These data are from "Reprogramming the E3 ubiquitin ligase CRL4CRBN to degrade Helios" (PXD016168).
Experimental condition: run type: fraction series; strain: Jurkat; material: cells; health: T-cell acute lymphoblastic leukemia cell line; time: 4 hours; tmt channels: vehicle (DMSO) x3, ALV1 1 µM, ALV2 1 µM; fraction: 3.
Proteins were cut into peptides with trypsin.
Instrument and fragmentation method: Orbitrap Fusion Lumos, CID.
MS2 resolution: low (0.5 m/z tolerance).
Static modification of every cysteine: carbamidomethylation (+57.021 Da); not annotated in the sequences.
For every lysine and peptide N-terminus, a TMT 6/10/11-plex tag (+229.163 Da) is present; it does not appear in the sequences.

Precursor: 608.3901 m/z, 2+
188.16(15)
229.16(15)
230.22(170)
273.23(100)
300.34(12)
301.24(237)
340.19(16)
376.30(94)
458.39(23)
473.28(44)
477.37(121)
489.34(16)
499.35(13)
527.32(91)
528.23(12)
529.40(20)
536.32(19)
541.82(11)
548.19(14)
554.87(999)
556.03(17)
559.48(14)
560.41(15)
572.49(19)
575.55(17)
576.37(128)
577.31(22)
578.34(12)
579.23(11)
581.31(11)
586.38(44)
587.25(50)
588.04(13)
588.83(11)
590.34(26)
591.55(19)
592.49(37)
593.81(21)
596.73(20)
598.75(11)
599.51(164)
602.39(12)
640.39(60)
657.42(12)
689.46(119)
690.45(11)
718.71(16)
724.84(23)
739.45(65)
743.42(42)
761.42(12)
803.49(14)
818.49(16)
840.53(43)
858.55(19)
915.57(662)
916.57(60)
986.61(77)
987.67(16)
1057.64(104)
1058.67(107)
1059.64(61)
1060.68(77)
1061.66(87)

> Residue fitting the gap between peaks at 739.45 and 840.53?
Spacing 101.08 -> threonine (T), residue mass 101.05.

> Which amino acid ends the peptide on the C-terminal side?
Lysine, symbol K.

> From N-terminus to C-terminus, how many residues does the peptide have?
It contains 7 residues.

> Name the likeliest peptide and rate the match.
APELVTK
Certainty: 99%

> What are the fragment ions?
  915.57 y6
  301.24 b1
  599.51 precursor-H2O^2
  576.37 y3
  477.37 y2
  689.46 y4
  273.23 a1
  376.30 y1
  527.32 b3
  739.45 b5
  640.39 b4
  916.57 y6 iso1
  840.53 b6
  458.39 y6^2
  577.31 y3 iso1
  528.23 b3 iso1
  690.45 y4 iso1

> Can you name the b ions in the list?
b1, b3, b4, b5 and b6.